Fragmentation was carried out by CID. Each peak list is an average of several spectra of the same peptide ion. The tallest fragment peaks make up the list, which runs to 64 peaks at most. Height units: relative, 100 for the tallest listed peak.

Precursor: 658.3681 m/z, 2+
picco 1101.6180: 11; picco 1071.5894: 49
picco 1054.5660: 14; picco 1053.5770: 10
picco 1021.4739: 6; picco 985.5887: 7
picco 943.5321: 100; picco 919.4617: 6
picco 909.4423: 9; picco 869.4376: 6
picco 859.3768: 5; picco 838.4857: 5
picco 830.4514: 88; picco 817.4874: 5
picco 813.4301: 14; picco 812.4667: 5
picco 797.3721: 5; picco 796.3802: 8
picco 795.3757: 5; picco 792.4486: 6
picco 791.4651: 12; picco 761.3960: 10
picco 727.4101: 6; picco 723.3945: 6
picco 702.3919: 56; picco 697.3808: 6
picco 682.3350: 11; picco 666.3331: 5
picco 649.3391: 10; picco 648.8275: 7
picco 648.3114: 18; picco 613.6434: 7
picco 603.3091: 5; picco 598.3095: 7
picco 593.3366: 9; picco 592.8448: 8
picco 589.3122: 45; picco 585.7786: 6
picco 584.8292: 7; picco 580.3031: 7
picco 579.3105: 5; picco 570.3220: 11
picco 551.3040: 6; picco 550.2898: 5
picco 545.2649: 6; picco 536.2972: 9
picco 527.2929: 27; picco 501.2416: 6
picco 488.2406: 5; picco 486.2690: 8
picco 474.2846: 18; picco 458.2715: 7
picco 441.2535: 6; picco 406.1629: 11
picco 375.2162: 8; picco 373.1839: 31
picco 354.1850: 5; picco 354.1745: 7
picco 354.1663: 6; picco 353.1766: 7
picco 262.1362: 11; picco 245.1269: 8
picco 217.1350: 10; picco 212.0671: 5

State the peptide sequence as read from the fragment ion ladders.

Precursor: m/z 658.3681; charge: 2+; neutral mass: 1314.722 Da.

y ions: C-terminus first, starting mass water plus a proton (19.018):
y2 262.1362: +243.1184 = a gap that may be D + K, or G + W, or R + S (this step gives no order)
y3 375.2162: +113.0800 = L/I
y4 474.2846: +99.0684 = V
y5 589.3122: +115.0276 = D
y6 702.3919: +113.0797 = L/I
y7 830.4514: +128.0595 = Q
y8 943.5321: +113.0807 = L/I
y9 1071.5894: +128.0573 = Q
Remaining mass between the last y ion and MH+: 244.14 = a gap that may be F + P, or L/I + M (this step gives no order)

b series, reading in from the N-terminus, initial value a proton (1.007):
b2 245.1269: +244.1196 = a gap that may be F + P, or L/I + M (this step gives no order)
b3 373.1839: +128.0570 = Q
b4 486.2690: +113.0851 = L/I
b6 727.4101: +241.1411 = a gap that may be L/I + Q (this step gives no order)

That gives [244.1196]QLQLDVL[243.1184]; these steps do not settle the rest. L = Leu or Ile.

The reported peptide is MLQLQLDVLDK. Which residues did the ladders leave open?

244.1196 = ML (calculated 244.125)
243.1184 = DK (calculated 243.122)
Peptide mass: 1314.722 Da (calculated).

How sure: firm, 99%
Peaks accounted for:
217.1350  a2
245.1269  b2
262.1362  y2
373.1839  b3
375.2162  y3
458.2715  a4
474.2846  y4
486.2690  b4
527.2929  y9-H2O^2
536.2972  y9^2
589.3122  y5
592.8448  y10^2
593.3366  y10^2 13C
702.3919  y6
727.4101  b6
813.4301  y7-NH3
830.4514  y7
943.5321  y8
1053.5770  y9-H2O
1054.5660  b9
1071.5894  y9